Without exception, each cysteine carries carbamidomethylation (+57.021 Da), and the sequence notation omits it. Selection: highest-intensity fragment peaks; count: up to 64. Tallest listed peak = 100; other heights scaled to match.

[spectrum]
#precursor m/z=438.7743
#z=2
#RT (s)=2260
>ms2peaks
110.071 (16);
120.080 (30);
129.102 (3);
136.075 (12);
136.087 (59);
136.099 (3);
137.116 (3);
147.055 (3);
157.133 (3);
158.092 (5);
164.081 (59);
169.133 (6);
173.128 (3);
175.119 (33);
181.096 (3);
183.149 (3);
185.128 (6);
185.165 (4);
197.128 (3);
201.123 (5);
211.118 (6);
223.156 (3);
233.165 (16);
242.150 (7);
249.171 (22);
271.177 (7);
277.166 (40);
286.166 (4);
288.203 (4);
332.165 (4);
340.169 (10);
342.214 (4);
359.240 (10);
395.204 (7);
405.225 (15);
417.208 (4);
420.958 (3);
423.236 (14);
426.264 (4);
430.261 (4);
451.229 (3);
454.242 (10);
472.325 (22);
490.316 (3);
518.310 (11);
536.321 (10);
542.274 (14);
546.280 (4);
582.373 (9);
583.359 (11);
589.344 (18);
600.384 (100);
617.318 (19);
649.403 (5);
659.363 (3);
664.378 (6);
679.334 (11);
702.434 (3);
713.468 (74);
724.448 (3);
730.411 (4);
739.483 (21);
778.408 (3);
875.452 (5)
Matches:
  VPHAILAR | favoured
  VPHAIALR | outside chance
Ions assigned, taking the likeliest candidate: y1 = 175.12 | y3 = 359.24 | y4 = 472.33 | b2 = 197.13 | b4 = 405.23 | b5 = 518.31 | b7 = 702.43 | y1-NH3 = 158.09 | y3-NH3 = 342.21 | a2 = 169.13 | a5 = 490.32 | prec-NH3^2 = 430.26 | imm H = 110.07

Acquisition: Derived from Homo sapiens. Sample conditions: strain: PC-3; material: cells; extract: streptavidin pull-down of APEX-biotinylated proteins; silac mix: light empty-vector APEX control and heavy APEX-G3BP1. Proteins were subjected to digestion with trypsin. Tandem mass spectra were obtained on Orbitrap Fusion Lumos by means of HCD fragmentation.